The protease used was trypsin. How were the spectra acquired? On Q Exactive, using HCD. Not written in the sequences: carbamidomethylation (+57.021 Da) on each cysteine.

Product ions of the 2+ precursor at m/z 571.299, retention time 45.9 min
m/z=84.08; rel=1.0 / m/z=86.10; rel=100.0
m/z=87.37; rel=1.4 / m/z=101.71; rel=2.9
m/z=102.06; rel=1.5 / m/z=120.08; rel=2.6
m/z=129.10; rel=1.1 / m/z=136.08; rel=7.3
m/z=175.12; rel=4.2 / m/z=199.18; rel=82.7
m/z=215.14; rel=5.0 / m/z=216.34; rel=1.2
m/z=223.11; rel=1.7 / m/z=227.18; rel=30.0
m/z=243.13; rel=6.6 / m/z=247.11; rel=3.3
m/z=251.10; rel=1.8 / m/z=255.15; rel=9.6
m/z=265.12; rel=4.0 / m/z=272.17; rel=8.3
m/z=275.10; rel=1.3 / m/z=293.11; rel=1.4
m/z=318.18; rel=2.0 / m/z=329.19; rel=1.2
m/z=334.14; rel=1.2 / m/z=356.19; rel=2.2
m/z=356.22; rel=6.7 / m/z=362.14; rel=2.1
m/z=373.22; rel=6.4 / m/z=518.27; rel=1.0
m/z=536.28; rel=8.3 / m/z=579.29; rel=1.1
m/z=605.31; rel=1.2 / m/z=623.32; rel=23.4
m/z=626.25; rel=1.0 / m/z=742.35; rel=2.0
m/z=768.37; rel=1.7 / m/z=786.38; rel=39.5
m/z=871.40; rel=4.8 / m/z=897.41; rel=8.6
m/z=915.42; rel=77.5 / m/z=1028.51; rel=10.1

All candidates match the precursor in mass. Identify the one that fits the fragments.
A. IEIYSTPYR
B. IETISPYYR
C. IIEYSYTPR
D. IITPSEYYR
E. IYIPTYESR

Select C (IIEYSYTPR). In terms of matched b and y ions, the counts are 7 for A, 3 for B, 10 for C, 4 for D and 2 for E.

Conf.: confident
Ion assignments: L/I immonium at 86.10 | E immonium at 102.06 | Y immonium at 136.08 | y1 at 175.12 | a2 at 199.18 | internal IE-28 at 215.14 | internal YS-28 at 223.11 | b2 at 227.18 | internal IE at 243.13 | internal YT-18 at 247.11 | internal YS at 251.10 | y2-17 at 255.15 | internal YT at 265.12 | y2 at 272.17 | internal EY-18 at 275.10 | internal EY at 293.11 | y3-17 at 356.19 | b3 at 356.22 | y3 at 373.22 | y4-18 at 518.27 | y4 at 536.28 | y5-18 at 605.31 | y5 at 623.32 | y6-18 at 768.37 | y6 at 786.38 | y7-18 at 897.41 | y7 at 915.42 | y8 at 1028.51